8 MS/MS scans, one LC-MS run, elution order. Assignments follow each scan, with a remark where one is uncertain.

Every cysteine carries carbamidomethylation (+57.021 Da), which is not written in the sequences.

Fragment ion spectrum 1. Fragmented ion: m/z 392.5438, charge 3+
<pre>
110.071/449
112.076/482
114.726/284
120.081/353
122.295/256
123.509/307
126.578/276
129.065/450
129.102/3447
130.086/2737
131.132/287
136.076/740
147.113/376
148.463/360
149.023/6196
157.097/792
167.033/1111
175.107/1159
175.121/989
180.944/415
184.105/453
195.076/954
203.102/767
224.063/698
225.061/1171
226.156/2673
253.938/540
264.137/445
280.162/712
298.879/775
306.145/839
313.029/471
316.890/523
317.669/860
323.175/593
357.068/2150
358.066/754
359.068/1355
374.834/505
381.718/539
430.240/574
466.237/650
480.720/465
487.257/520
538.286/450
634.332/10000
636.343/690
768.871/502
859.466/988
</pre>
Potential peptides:
#1 TTNPKPAYQR (firm, 99%)
Calculated mass: 1174.6095 Da
Cleavages seen: 6 of 9
Precursor neutral mass: 1174.610 Da
Stretches of unproven order: P6-A7, Y8-Q9
Assigned peaks: y1 (175.121) | y3 (466.237) | y5 (634.332) | y5 2+ (317.669) | y6 2+ (381.718) | y7 (859.466) | y7 2+ (430.240) | y8 2+ (487.257) | b2 (203.102) | a2 (175.107) | immonium Y (136.076)

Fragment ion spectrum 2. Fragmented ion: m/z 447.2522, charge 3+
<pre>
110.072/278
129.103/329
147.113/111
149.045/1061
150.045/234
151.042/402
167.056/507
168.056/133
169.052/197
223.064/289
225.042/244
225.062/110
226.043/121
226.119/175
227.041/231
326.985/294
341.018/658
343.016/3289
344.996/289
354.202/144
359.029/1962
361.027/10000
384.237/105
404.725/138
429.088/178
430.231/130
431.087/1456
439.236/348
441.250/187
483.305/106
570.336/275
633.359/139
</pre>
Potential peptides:
#1 RLNVSHTSIANK (good, 90%)
Calculated mass: 1338.7368 Da
Cleavages seen: 6 of 11
Precursor neutral mass: 1338.735 Da
Stretches of unproven order: R1-N3, S8-N11
Assigned peaks: y1 (147.113) | y6 (633.359) | b3 (384.237) | b4 (483.305) | b5 (570.336) | b6 2+ (354.202) | b7 2+ (404.725) | y1-H2O (129.103) | b8-H2O 2+ (439.236) | parent-H2O 3+ (441.250) | immonium H (110.072)

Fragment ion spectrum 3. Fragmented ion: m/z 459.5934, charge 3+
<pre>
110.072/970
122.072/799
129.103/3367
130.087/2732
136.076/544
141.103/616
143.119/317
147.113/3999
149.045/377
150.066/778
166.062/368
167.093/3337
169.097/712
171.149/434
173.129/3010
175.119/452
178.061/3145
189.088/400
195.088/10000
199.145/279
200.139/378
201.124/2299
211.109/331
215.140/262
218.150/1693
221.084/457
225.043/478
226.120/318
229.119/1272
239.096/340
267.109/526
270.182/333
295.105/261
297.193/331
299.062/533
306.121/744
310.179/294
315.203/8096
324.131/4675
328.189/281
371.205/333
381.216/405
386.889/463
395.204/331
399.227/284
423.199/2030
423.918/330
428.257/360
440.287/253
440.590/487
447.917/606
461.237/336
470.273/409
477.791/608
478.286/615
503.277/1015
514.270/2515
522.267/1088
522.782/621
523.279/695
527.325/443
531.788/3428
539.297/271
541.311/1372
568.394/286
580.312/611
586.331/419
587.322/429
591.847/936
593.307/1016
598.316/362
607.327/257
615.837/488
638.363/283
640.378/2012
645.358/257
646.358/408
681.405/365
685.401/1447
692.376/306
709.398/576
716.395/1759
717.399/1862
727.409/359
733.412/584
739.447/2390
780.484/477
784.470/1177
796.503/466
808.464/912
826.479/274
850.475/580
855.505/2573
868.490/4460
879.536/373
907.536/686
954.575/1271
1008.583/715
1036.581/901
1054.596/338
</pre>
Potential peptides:
#1 GHEVVAVVRDPAK (firm, 99%)
Calculated mass: 1375.7572 Da
Cleavages seen: 11 of 12
Precursor neutral mass: 1375.758 Da
Stretches of unproven order: R9-D10
Assigned peaks: y1 (147.113) | y2 (218.150) | y3 (315.203) | y5 (586.331) | y6 (685.401) | y7 (784.470) | y8 (855.505) | y8 2+ (428.257) | y9 (954.575) | y9 2+ (477.791) | y10 2+ (527.325) | y11 2+ (591.847) | y12 3+ (440.590) | b2 (195.088) | b3 (324.131) | b4 (423.199) | b5 (522.267) | b6 (593.307) | b7 (692.376) | b10 2+ (531.788) | b11 2+ (580.312) | b12 2+ (615.837) | y1-H2O (129.103) | y1-NH3 (130.087) | y2-H2O (200.139) | y2-NH3 (201.124) | y3-H2O (297.193) | b3-H2O (306.121) | b10-H2O 2+ (522.782) | b10-NH3 2+ (523.279) | b12-NH3 2+ (607.327) | a2 (167.093) | a4 (395.204) | internal-PA-CO (141.103) | internal-PA (169.097) | internal-VV-CO (171.149) | internal-VV (199.145) | internal-EV-H2O (211.109) | internal-EV (229.119) | internal-HE (267.109) | internal-VVA (270.182) | internal-EVV-H2O (310.179) | internal-EVV (328.189) | internal-VRD (371.205) | internal-EVVA (399.227) | internal-VVRD (470.273) | immonium H (110.072)

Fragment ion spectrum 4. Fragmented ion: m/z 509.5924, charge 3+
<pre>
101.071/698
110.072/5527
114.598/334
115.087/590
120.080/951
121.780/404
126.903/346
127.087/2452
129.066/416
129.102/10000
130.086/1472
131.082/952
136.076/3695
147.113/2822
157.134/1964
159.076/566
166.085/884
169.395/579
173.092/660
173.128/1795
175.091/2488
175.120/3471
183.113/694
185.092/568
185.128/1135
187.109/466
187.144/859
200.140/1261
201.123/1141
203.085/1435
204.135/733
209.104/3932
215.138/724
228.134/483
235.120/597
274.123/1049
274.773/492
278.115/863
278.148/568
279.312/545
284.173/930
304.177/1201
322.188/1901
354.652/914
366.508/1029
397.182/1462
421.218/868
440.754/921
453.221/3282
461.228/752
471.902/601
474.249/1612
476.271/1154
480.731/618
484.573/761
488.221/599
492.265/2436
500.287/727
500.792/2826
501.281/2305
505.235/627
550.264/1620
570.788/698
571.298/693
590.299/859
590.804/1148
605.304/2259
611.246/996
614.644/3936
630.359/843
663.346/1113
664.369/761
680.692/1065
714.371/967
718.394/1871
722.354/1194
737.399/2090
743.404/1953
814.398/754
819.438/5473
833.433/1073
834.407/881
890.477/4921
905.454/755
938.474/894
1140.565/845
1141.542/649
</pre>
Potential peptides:
#1 AMAITTSNPQEVHK (firm, 99%)
Calculated mass: 1525.7559 Da
Cleavages seen: 7 of 13
Precursor neutral mass: 1525.755 Da
Stretches of unproven order: A1-M2, S7-N8, P9-V12
Assigned peaks: y1 (147.113) | y2 (284.173) | y6 (737.399) | y8 (938.474) | y10 (1140.565) | y10 2+ (570.788) | b2 (203.085) | b3 (274.123) | y1-H2O (129.102) | y1-NH3 (130.086) | y7-H2O (833.433) | y7-NH3 (834.407) | y8-NH3 2+ (461.228) | b6-H2O (571.298) | a2 (175.091) | immonium Q (101.071) | immonium H (110.072)

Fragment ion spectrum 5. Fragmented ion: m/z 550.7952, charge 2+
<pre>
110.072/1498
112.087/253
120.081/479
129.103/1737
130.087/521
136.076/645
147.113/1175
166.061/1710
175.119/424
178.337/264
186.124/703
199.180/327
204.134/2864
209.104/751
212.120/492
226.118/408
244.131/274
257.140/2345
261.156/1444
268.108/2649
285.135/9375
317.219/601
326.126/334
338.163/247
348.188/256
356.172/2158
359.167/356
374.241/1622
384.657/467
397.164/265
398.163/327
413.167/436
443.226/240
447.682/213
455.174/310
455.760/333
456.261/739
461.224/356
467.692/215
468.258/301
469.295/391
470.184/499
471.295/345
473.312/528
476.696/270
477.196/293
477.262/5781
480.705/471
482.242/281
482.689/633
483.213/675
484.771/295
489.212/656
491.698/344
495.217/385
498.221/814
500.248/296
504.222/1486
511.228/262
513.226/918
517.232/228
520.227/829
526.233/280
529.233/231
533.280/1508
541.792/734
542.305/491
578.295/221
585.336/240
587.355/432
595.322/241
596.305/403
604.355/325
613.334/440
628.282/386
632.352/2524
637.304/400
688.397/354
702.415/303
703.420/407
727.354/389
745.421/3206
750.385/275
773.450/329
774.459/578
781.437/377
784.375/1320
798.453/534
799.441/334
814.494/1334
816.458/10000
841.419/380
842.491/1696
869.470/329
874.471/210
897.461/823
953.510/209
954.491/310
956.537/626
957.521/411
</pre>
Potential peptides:
#1 FHAGTNVGIGK (firm, 99%)
Calculated mass: 1099.5774 Da
Cleavages seen: 10 of 10
Precursor neutral mass: 1099.576 Da
Stretches of unproven order: none
Assigned peaks: y1 (147.113) | y2 (204.134) | y3 (317.219) | y4 (374.241) | y5 (473.312) | y6 (587.355) | y7 (688.397) | y8 (745.421) | y9 (816.458) | y10 (953.510) | y10 2+ (477.262) | b2 (285.135) | b3 (356.172) | b6 (628.282) | b7 (727.354) | b8 (784.375) | b9 (897.461) | y1-H2O (129.103) | y1-NH3 (130.087) | y2-H2O (186.124) | y9-H2O (798.453) | y10-H2O 2+ (468.258) | b3-H2O (338.163) | a2 (257.140) | a9 (869.470) | parent-H2O 2+ (541.792) | internal-HA (209.104) | immonium H (110.072) | immonium F (120.081)
Probably co-isolated: MGHAGAIISGGK [z=2] - y3 (261.156) | b3 (326.126) | y4 (348.188) | b4 (397.164) | y8 (702.415) | y9 (773.450)

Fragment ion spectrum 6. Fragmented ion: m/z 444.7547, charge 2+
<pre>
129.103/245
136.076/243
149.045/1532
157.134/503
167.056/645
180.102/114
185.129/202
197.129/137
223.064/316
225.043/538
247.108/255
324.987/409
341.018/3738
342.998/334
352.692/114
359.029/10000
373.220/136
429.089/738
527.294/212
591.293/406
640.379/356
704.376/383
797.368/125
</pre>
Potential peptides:
#1 AIIM(+15.99)APTR (tentative, 55%)
#2 other (tentative, 45%)
Precursor neutral mass: 887.495 Da
Assigned peaks: y3 (373.220) | y5 (591.293) | y6 (704.376) | y6 2+ (352.692) | b2 (185.129) | y5-CH4SO (527.294) | y6-CH4SO (640.379) | a2 (157.134)

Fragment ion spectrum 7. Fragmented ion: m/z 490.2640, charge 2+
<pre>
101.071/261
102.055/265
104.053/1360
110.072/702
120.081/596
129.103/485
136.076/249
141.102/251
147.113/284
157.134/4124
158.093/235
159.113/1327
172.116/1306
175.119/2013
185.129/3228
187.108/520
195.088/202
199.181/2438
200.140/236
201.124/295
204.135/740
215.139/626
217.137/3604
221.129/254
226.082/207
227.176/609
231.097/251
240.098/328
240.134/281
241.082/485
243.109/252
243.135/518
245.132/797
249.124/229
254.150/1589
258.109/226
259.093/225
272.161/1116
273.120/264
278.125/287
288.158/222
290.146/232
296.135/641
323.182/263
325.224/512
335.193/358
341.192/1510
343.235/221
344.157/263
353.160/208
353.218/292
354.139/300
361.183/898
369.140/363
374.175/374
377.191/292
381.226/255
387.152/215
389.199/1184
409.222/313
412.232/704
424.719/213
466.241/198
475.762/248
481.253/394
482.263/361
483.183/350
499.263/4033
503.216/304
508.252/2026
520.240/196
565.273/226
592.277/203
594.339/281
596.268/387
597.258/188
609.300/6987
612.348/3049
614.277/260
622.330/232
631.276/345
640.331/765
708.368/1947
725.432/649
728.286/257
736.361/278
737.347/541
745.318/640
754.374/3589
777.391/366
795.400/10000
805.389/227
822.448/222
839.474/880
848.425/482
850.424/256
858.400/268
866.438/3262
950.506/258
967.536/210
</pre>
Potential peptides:
#1 LASVTFADR (firm, 99%)
Calculated mass: 978.5134 Da
Cleavages seen: 8 of 8
Precursor neutral mass: 978.513 Da
Stretches of unproven order: none
Assigned peaks: y1 (175.119) | y2 (290.146) | y3 (361.183) | y4 (508.252) | y5 (609.300) | y6 (708.368) | y7 (795.400) | y8 (866.438) | b2 (185.129) | b3 (272.161) | y1-NH3 (158.093) | y2-NH3 (273.120) | y3-NH3 (344.157) | y5-NH3 (592.277) | y7-H2O (777.391) | y7-H2O 2+ (389.199) | y8-H2O (848.425) | y8-H2O 2+ (424.719) | b3-H2O (254.150) | b4-H2O (353.218) | a2 (157.134) | internal-SV-CO (159.113) | internal-SV (187.108) | internal-VT (201.124) | internal-TF-CO (221.129) | internal-TF (249.124) | internal-SVT (288.158) | immonium F (120.081)
Probably co-isolated: MLEEQNLISAHGK [z=3] - y1 (147.113) | y2 (204.135) | b2 (245.132) | y3 (341.192) | b3 (374.175) | y4 (412.232) | y5 (499.263) | b4 (503.216) | y6 (612.348) | b5 (631.276) | y7 (725.432) | b6 (745.318) | y8 (839.474) | b7 (858.400) | y9 (967.536)

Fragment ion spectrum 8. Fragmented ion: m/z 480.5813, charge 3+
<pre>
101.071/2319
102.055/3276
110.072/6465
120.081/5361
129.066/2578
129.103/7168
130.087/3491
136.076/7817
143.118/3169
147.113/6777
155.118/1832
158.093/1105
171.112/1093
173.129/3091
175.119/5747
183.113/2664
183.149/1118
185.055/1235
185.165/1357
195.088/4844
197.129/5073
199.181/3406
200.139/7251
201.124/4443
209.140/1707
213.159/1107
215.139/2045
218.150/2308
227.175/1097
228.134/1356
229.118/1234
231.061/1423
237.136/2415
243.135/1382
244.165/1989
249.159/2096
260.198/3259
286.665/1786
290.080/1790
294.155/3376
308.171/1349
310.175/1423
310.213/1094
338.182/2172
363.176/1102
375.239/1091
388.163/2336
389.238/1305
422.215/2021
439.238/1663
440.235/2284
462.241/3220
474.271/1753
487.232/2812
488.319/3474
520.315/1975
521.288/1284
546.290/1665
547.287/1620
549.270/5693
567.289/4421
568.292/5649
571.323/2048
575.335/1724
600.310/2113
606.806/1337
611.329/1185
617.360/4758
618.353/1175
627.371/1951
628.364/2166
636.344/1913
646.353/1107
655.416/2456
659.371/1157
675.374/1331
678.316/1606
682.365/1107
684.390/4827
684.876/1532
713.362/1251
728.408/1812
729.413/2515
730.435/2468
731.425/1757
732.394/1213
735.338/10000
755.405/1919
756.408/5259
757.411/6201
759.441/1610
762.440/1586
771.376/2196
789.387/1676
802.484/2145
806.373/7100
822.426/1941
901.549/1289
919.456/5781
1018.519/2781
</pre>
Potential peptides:
#1 NLGHVLAGECELK (firm, 99%)
Calculated mass: 1438.7238 Da
Cleavages seen: 10 of 12
Precursor neutral mass: 1438.722 Da
Stretches of unproven order: N1-L2, G3-H4
Assigned peaks: y1 (147.113) | y2 (260.198) | y3 (389.238) | y4 (549.270) | y5 (678.316) | y6 (735.338) | y7 (806.373) | y8 (919.456) | y9 (1018.519) | y11 2+ (606.806) | b2 (228.134) | b4 (422.215) | b5 (521.288) | y1-H2O (129.103) | y1-NH3 (130.087) | a2 (200.139) | internal-GHV (294.155) | internal-LGH (308.171) | immonium E (102.055) | immonium H (110.072)

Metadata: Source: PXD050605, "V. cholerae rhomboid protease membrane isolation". Taxon: Vibrio cholerae O1 biovar El Tor str. N16961. Cells lysed by French Press, membranes pelleted by ultracentrifugation, SDS-PAGE gel cut into 10 bands, in-gel trypsin digestion, nanoLC-MS/MS on Orbitrap Fusion Lumos, data-dependent acquisition. Protease used: trypsin. The instrument was Orbitrap Fusion Lumos.